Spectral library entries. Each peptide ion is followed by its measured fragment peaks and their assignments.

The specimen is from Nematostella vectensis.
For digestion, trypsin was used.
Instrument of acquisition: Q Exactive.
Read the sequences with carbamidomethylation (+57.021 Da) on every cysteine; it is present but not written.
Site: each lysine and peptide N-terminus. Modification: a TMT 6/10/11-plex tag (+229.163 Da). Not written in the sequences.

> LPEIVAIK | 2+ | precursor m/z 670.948
"110.071","6";"120.080","6";"136.075","3";"158.091","2";"158.133","2"
"173.148","3";"175.118","6";"175.155","5";"188.158","5";"199.107","2" = internal PE-CO
"227.102","15" = internal PE;"229.165","3";"229.185","2";"230.169","100" = tag ion;"248.180","3"
"288.201","10";"313.242","1";"315.257","41" = a1;"317.201","1";"340.185","9" = internal PEI
"342.251","1";"343.252","66" = b1;"376.274","26" = y1;"377.237","3";"434.261","1"
"439.254","3" = internal PEIV;"440.306","1" = b2;"489.357","15" = y2;"490.321","2";"499.825","1" = y7(2+)
"510.290","5" = internal PEIVA;"541.353","2" = a3;"560.394","23" = y3;"561.359","2";"565.298","3"
"569.346","10" = b3;"595.379","2";"654.436","2" = a4;"659.462","16" = y4;"660.426","1"
"681.411","3";"682.429","10" = b4;"753.505","1" = a5;"772.543","11" = y5;"781.498","7" = b5
"825.411","1";"841.519","3";"851.518","2";"852.534","8" = b6;"901.587","3" = y6
"927.043","2";"965.621","4" = b7;"980.632","2" = y7-H2O;"983.630","1";"997.647","1"
"998.560","1";"998.639","69" = y7;"1053.524","2";"1111.730","4";"1112.705","2"
"1165.740","1";"1182.758","3";"1183.582","1";"1183.766","15"
Estimated probability: 99%

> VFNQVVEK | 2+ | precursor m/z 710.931
"101.071","4" = imm. Q;"110.071","11";"120.080","6" = imm. F;"123.116","3";"133.043","4"
"136.075","6";"140.046","7";"158.135","5";"175.118","3";"176.159","13"
"183.148","4";"188.159","9";"202.107","3";"216.122","5";"229.166","3"
"230.169","100" = tag ion;"248.179","10";"273.211","4";"301.206","11";"301.242","25" = a1
"326.169","3";"329.237","37" = b1;"343.253","4";"376.274","31" = y1;"386.295","3"
"390.176","4" = internal FNQ;"414.289","12";"448.309","4" = a2;"463.305","3";"476.305","12" = b2
"485.326","10";"501.322","3";"505.316","19" = y2;"536.304","6";"562.353","3" = a3
"590.346","12" = b3;"604.384","24" = y3;"607.373","4";"686.400","5";"690.411","6" = a4
"701.925","4" = precursor-H2O(2+);"702.415","17" = precursor-NH3(2+);"703.452","13" = y4;"718.405","23" = b4;"789.479","5" = a5
"814.484","2" = y5-NH3;"817.473","19" = b5;"831.511","6" = y5;"870.506","4";"871.483","6"
"916.541","12" = b6;"935.489","3";"945.551","11" = y6;"977.476","3";"1045.583","10" = b7
"1063.596","4";"1092.620","25" = y7;"1191.690","7";"1198.678","6";"1245.703","5"
"1262.725","15";"1263.724","52";"1269.732","3";"1356.804","51"
Estimated probability: 99%